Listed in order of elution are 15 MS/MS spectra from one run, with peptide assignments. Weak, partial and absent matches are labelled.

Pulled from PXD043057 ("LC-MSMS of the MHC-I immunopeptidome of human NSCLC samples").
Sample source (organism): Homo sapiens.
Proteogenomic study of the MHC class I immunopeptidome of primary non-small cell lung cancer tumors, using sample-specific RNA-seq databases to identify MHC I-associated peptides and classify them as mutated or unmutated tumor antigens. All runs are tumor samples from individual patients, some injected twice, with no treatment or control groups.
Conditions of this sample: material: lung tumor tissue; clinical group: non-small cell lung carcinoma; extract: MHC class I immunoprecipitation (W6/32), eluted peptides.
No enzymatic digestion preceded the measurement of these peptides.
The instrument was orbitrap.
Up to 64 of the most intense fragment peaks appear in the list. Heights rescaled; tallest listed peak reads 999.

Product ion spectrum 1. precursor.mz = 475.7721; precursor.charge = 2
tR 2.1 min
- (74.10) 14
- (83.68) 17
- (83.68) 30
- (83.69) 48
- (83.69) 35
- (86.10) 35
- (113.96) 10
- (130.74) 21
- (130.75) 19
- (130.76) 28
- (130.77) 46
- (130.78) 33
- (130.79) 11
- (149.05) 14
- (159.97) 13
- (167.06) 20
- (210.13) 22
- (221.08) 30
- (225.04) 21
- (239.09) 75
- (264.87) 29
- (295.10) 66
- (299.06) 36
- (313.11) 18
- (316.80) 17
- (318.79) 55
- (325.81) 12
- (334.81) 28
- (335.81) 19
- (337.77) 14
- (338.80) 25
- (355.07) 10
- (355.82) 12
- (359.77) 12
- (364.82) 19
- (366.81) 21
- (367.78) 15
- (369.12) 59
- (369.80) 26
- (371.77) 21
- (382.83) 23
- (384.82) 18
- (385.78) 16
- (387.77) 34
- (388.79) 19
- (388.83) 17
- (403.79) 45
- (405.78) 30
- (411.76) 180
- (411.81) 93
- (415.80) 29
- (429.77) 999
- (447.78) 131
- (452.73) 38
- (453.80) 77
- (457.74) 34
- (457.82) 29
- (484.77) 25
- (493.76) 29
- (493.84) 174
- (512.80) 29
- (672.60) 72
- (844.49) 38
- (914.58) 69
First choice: unidentified

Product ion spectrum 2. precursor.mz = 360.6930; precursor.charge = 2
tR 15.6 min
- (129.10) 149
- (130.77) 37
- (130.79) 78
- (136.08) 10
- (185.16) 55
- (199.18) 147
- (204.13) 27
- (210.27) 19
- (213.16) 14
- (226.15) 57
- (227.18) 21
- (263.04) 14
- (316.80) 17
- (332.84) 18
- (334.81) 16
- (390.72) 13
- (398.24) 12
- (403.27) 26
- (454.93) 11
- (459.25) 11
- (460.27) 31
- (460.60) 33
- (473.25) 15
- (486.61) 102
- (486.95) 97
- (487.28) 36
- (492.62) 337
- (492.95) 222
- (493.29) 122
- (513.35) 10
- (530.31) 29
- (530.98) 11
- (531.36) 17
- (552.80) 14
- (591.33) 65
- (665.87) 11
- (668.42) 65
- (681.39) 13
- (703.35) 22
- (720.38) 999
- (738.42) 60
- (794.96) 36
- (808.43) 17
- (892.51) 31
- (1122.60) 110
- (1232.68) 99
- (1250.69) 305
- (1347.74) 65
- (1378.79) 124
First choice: not identified

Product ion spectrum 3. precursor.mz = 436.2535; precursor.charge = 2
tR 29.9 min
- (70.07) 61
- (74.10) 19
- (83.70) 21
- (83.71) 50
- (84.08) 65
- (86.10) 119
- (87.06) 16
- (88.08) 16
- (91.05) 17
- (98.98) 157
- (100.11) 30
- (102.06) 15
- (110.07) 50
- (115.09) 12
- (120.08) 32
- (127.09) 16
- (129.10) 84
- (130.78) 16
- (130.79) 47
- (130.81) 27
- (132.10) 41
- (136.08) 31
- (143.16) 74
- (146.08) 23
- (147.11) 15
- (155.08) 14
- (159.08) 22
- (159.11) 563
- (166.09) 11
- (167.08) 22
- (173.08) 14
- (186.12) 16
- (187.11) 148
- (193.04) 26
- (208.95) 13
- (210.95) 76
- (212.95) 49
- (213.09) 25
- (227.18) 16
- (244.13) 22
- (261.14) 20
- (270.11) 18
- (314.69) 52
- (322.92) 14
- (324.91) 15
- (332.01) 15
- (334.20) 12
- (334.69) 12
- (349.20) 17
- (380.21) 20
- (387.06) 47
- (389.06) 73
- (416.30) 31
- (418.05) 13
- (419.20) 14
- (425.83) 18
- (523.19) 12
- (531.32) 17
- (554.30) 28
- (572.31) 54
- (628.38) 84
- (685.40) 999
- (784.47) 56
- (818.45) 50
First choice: SVGPDRKL, probability 0.95
Error: +0.2 ppm
Ion assignments: y(6) (685.40); a(2) (159.11); b(2) (187.11); immonium L/I (86.10); y(5) (628.38); immonium K-NH3 (84.08); immonium P (70.07); y(7) (784.47); y(5)++ (314.69); y(1) (132.10); y(3) (416.30); b(3) (244.13); internal GPD (270.11); y(4) (531.32); internal GP-CO (127.09); internal GP (155.08); y(6)-H2O++ (334.20); y(6)-NH3++ (334.69)

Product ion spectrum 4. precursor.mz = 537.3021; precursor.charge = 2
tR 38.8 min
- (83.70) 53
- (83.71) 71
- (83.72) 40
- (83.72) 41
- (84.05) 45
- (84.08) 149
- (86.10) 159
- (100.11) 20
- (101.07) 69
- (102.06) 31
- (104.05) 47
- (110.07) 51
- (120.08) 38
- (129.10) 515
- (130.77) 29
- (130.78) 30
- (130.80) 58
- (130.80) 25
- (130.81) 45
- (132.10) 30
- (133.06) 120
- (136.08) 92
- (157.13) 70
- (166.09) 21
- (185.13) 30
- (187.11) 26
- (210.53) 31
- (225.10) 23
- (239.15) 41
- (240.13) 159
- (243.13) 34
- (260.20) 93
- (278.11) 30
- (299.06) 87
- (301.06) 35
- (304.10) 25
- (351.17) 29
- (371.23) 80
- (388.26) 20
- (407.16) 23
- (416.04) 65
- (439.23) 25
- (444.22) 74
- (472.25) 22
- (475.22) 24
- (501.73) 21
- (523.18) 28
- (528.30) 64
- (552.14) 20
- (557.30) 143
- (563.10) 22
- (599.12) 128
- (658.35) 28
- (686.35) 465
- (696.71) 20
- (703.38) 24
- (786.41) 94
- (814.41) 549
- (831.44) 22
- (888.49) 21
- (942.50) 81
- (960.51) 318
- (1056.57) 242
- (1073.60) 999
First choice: SRAELEQKI, probability 0.90
Error: +1.8 ppm
Protein: F-BAR and double SH3 domains protein 2 (FCHSD2, O94868)
Protein positions: 363-371
Ion assignments: precursor (1073.60); b(7) (814.41); b(6) (686.35); immonium L/I (86.10); immonium K-NH3 (84.08); b(5) (557.30); a(7) (786.41); y(2) (260.20); b(8) (942.50); y(3)-NH3 (371.23); b(4) (444.22); immonium Q (101.07); precursor-H2O++ (528.30); immonium E-H2O (84.05); immonium E (102.06); y(1) (132.10); a(6) (658.35); y(3) (388.26)

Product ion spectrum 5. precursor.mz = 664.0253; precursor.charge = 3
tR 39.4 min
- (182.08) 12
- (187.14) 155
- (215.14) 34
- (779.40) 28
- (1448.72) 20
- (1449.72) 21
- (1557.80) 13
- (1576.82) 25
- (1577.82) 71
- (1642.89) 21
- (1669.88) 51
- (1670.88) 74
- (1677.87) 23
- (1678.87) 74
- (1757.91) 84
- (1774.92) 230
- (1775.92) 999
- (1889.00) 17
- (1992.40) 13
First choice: no peptide assigned

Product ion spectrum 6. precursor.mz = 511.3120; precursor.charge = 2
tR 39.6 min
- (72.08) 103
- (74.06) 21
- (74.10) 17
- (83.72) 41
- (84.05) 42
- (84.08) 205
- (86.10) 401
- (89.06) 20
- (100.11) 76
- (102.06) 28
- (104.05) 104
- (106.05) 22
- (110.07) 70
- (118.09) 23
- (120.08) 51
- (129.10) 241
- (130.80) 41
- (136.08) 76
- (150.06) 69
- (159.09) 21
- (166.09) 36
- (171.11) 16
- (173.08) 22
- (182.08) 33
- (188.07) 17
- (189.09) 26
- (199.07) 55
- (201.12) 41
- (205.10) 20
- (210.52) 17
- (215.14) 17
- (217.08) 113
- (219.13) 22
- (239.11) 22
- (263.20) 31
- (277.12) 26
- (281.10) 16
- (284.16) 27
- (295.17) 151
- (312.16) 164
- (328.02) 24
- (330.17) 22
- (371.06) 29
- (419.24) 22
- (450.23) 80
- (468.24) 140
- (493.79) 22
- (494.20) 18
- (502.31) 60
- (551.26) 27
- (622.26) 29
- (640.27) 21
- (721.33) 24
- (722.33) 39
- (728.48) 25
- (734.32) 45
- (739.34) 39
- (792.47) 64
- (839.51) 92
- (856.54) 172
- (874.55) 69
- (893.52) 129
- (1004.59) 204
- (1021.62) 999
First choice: KTKRTIQF, probability 0.85
Error: +1.4 ppm
Ion assignments: precursor (1021.62); immonium L/I (86.10); immonium K-NH3 (84.08); b(7) (856.54); y(7) (893.52); b(7)-NH3 (839.51); y(6) (792.47); precursor-H2O++ (502.31); immonium F (120.08); immonium Q-NH3 (84.05); y(1) (166.09); y(2)-NH3 (277.12); b(6) (728.48); immonium T (74.06)

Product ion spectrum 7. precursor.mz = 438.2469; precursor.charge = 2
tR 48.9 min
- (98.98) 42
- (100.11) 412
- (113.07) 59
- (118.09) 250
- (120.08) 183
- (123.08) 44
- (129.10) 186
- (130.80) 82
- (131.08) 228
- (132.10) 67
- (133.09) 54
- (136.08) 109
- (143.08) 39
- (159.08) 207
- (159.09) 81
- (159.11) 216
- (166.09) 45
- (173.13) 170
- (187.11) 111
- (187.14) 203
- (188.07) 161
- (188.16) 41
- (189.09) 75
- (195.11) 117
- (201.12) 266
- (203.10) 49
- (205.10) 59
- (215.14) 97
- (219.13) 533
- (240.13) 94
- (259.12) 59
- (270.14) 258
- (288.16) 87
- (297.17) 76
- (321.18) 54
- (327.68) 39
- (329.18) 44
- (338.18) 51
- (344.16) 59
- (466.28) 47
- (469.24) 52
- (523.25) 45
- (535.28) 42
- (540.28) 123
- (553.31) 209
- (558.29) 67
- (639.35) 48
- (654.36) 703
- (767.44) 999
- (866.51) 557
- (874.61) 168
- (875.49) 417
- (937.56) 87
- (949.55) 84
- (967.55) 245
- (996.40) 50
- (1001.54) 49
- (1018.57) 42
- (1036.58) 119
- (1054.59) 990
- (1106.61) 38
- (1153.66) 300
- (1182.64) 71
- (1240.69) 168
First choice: no confident match

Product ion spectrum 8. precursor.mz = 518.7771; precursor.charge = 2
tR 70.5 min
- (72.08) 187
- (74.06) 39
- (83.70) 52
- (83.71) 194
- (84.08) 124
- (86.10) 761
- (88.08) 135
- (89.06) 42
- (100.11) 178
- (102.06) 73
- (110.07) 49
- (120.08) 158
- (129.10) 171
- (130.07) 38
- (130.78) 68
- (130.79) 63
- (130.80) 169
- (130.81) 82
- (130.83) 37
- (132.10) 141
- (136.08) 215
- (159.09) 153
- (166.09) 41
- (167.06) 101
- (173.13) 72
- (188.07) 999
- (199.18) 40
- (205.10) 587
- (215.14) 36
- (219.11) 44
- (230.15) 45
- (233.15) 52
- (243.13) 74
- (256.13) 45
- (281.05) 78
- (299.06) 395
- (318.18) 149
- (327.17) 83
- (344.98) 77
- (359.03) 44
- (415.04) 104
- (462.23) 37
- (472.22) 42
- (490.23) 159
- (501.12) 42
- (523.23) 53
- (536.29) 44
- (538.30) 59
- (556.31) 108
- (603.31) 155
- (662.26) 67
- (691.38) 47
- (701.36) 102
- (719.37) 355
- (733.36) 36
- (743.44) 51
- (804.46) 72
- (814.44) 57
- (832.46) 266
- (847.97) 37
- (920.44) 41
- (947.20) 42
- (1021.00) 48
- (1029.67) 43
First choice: KTPSAAYLW, probability 0.90
Error: +0.7 ppm
Ion assignments: immonium L/I (86.10); y(1) (205.10); b(7) (719.37); b(8) (832.46); immonium Y (136.08); internal PSAAY (490.23); internal PSAAYL (603.31); immonium W (159.09); y(2) (318.18); immonium K-NH3 (84.08); b(6) (556.31); b(7)-H2O (701.36); internal PSAA (327.17); a(8) (804.46); b(6)-H2O (538.30); b(8)-H2O (814.44); a(7) (691.38); b(2) (230.15); internal PSA (256.13); immonium T (74.06)

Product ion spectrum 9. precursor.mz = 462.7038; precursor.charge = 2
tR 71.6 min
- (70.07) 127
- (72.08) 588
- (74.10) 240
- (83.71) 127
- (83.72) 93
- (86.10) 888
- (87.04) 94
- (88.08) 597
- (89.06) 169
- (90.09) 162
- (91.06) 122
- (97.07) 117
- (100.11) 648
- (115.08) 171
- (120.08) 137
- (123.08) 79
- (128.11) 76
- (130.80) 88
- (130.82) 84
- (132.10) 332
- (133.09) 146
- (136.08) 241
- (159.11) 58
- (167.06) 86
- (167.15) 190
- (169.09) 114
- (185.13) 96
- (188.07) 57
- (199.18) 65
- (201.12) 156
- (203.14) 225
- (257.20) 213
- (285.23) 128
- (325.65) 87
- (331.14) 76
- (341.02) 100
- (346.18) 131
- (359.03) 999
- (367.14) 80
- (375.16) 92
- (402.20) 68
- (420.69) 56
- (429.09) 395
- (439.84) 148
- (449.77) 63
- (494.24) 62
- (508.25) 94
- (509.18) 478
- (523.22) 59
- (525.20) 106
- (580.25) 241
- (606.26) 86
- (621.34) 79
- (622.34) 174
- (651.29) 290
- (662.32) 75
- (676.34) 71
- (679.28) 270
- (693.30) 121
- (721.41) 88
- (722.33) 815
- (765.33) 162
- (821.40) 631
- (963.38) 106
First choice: unassigned

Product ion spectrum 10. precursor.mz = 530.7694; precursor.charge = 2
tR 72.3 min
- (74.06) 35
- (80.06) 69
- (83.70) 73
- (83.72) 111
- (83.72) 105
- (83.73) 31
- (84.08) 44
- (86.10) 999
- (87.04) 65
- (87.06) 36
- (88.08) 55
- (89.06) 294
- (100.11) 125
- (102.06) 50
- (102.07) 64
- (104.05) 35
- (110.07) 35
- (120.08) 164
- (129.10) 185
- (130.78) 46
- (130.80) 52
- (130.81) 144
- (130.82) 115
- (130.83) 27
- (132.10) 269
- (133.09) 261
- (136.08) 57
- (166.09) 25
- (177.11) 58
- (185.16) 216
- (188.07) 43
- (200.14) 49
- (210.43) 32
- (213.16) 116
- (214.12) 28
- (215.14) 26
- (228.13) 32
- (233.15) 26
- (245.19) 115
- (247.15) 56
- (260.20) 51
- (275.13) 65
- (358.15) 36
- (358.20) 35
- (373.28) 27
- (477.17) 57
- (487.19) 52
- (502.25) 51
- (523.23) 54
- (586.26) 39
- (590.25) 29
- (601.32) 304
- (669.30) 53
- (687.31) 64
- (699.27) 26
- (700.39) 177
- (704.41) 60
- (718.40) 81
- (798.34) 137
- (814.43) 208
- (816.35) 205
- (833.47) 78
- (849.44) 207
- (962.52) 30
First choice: GHYEVTELL, probability 0.98
Error: +0.5 ppm
Ion assignments: immonium L/I (86.10); y(1) (132.10); b(7) (816.35); b(7)-H2O (798.34); y(2) (245.19); b(6) (687.31); immonium Y (136.08); b(6)-H2O (669.30); b(4) (487.19); immonium E (102.06); b(5) (586.26); b(3) (358.15); immonium T (74.06); immonium H (110.07)

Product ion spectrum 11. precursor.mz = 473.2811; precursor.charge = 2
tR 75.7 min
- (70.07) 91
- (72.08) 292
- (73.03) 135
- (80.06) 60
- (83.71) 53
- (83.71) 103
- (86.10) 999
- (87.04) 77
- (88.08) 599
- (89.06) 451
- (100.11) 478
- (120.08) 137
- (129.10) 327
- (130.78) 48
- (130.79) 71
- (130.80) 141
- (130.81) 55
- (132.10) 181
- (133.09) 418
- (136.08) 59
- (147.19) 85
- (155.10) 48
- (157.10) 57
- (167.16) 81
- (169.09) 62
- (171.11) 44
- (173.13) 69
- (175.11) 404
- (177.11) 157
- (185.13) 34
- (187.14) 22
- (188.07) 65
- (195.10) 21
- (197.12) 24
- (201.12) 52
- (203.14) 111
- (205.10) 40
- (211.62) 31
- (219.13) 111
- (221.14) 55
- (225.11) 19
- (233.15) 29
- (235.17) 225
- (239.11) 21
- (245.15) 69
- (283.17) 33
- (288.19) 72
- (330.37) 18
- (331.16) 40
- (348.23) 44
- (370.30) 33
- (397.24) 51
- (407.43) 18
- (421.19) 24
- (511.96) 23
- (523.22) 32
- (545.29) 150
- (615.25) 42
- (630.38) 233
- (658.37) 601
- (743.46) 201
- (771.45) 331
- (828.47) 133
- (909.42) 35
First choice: no peptide assigned

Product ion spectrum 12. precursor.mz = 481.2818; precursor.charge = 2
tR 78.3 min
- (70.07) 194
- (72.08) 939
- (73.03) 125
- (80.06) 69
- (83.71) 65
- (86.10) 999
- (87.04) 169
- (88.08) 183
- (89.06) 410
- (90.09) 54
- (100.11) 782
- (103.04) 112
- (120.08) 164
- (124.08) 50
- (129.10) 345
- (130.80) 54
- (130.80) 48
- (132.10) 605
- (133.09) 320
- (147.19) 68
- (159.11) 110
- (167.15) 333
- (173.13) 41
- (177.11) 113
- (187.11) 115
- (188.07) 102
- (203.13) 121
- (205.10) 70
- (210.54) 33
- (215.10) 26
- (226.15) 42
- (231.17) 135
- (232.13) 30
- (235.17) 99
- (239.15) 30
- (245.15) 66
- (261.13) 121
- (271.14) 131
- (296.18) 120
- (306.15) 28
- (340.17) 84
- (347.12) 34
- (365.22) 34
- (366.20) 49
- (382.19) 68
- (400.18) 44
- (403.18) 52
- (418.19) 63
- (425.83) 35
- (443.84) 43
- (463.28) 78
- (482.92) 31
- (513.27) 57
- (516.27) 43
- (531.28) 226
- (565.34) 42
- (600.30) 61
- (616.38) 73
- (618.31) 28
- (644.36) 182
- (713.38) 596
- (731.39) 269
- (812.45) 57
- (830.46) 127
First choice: KSSDILSVL, probability 0.90
Error: -0.1 ppm
Protein: Ras GTPase-activating-like protein IQGAP2 (IQGAP2, Q13576)
Protein positions: 553-561
Ion assignments: immonium L/I (86.10); immonium V (72.08); y(1) (132.10); b(7)-H2O (713.38); b(7) (731.39); b(5) (531.28); b(6) (644.36); y(2) (231.17); b(8) (830.46); internal SV (187.11); internal SV-CO (159.11); b(4) (418.19); b(8)-H2O (812.45); b(5)-H2O (513.27); internal SSDI (403.18); b(7)++ (366.20); b(4)-H2O (400.18)

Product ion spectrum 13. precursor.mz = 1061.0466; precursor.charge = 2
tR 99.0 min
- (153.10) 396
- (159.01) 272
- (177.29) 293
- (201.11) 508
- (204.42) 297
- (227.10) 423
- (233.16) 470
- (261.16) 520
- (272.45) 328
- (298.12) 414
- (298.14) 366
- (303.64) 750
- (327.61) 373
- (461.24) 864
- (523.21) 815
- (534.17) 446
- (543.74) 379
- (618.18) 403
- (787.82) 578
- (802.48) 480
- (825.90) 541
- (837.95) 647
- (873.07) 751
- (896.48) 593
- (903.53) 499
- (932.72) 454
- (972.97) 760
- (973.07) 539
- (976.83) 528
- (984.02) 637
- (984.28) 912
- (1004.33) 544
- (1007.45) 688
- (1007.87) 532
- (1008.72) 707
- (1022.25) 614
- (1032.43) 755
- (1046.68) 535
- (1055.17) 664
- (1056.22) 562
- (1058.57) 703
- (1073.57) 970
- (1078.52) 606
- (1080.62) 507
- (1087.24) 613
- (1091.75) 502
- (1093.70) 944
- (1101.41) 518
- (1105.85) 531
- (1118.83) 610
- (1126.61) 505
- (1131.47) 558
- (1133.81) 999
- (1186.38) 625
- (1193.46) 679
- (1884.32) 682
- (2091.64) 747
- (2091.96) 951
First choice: unassigned

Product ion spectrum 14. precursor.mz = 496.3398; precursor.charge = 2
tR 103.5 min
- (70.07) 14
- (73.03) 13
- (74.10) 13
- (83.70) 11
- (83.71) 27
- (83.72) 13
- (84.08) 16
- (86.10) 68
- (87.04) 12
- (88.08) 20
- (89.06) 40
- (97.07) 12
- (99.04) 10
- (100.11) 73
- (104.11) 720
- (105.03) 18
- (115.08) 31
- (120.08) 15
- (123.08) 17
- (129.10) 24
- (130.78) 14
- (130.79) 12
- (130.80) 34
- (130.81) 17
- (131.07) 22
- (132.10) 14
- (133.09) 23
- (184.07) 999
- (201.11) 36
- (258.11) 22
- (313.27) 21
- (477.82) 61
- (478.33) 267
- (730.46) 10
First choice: none found

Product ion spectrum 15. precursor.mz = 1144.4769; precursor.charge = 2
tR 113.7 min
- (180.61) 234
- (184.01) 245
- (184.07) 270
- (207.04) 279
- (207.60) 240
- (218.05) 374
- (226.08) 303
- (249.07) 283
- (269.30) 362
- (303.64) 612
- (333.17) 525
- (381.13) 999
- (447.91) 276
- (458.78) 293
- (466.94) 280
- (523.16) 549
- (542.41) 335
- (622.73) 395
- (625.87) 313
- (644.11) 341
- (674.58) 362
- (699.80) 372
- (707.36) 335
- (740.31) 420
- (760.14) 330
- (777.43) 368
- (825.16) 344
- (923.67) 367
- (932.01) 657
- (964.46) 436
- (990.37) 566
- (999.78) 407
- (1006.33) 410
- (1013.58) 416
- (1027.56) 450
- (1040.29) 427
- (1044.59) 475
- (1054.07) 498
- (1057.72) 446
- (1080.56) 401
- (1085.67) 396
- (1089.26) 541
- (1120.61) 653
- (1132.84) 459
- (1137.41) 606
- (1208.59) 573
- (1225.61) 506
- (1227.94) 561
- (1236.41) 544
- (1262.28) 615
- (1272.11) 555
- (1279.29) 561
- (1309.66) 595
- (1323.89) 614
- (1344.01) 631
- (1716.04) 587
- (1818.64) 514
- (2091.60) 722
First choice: unidentified